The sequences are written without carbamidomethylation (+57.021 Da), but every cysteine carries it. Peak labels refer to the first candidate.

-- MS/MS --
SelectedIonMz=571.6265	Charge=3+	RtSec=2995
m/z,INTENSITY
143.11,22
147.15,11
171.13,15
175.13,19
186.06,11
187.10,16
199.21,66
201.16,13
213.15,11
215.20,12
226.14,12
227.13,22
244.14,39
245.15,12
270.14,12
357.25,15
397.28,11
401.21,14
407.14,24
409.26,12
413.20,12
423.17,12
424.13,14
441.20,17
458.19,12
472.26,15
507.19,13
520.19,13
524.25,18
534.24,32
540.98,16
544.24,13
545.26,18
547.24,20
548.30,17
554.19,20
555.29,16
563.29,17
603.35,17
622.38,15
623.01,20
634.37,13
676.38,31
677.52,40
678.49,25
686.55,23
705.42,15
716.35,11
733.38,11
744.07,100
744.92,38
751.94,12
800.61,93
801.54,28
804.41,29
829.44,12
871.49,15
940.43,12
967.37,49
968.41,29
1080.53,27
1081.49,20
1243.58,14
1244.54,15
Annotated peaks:
m/z 175.13: y1 +R
m/z 547.24: y4 +GWE
m/z 676.38: y5 +E
m/z 804.41: y6 +K
m/z 967.37: y7 +Y
m/z 1080.53: y8 +L
m/z 540.98: y8++
m/z 1243.58: y9 +Y
m/z 622.38: y9++
m/z 686.55: y10++ +Q
m/z 458.19: y10+++
m/z 744.07: y11++ +D
m/z 800.61: y12++ +L
m/z 534.24: y12+++
m/z 227.13: b2 +IL
m/z 705.42: b11++
m/z 472.26: y3-H2O
m/z 677.52: y10-H2O++
m/z 603.35: b10-H2O++
m/z 199.21: a2
m/z 968.41: y7 M+1
m/z 1081.49: y8 M+1
Candidate peptides:
- ILDQYLYKEGWER [99%]
PTMs: none
Matched intensity: 51%
Backbone bonds with an ion: 11 of 12
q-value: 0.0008
Species: Homo sapiens

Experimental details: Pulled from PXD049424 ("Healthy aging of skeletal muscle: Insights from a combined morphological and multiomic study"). The sample was prepared from Homo sapiens. Conditions of this sample: material: skeletal muscle biopsy; clinical group: healthy (no neuromuscular disorder); extract: whole tissue protein lysate, tryptic digest. Digestion protease: trypsin. Run on Orbitrap Fusion Lumos, fragmented with HCD. Low-resolution MS/MS; allow 0.5 m/z on fragment masses.